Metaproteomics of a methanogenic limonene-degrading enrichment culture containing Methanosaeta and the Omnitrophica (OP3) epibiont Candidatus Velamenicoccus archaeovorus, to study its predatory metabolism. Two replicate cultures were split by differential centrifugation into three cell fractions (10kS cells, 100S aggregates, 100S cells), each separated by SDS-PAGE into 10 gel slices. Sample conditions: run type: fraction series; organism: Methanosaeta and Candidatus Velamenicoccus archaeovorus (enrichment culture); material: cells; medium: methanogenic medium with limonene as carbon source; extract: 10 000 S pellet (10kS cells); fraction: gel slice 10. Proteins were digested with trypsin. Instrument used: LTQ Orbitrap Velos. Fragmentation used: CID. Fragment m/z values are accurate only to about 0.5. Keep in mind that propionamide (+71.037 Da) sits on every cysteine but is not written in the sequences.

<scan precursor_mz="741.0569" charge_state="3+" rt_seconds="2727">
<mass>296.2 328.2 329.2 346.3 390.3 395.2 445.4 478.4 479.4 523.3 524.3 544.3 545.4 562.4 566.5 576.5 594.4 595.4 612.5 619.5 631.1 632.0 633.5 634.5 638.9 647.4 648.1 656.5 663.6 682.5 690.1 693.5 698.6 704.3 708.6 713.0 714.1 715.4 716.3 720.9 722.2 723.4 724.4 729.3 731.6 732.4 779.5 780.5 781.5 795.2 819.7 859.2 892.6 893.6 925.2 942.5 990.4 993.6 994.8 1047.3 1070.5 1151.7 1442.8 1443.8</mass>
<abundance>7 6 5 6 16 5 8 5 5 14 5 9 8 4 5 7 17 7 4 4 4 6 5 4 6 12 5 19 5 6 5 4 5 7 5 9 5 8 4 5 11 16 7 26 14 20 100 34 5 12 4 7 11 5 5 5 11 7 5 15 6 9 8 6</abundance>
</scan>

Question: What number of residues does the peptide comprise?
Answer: Peptide length = 20 residues.

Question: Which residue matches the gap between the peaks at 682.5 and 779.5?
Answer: The distance between the peaks is 97.0, which fits the residue mass of proline (P), 97.1.

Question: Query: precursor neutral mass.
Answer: Neutral mass: 2220.149 Da; formula: (m/z − 1.00728) × 3.

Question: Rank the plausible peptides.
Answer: KNMMQVPLQGTTIPHDVVGR
Estimated probability: 99%

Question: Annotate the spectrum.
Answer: 346.3 a3, 390.3 y7²⁺, 576.5 y11²⁺, 656.5 b12-H2O²⁺, 682.5 y6, 713.0 b13-H2O²⁺, 715.4 b6-NH3, 716.3 b6-NH3 isotope, 722.2 b13²⁺, 732.4 b6, 779.5 y7, 780.5 y7 isotope, 795.2 y15²⁺, 859.2 y16²⁺, 892.6 y8, 893.6 y8 isotope, 942.5 b8, 990.4 y18²⁺, 993.6 y9, 1047.3 y19²⁺, 1070.5 b9, 1151.7 y11, 1442.8 b13, 1443.8 b13 isotope

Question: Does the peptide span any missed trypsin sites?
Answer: No cut occurred after K1, so the count is 1.

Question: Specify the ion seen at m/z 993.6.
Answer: Identity of m/z 993.6: y9 - the last 9 residues (TIPHDVVGR), charge 1+.

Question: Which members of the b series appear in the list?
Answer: b6, b8, b9 and b13.

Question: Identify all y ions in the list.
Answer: y6, y7, y8, y9, y11, y15, y16, y18 and y19.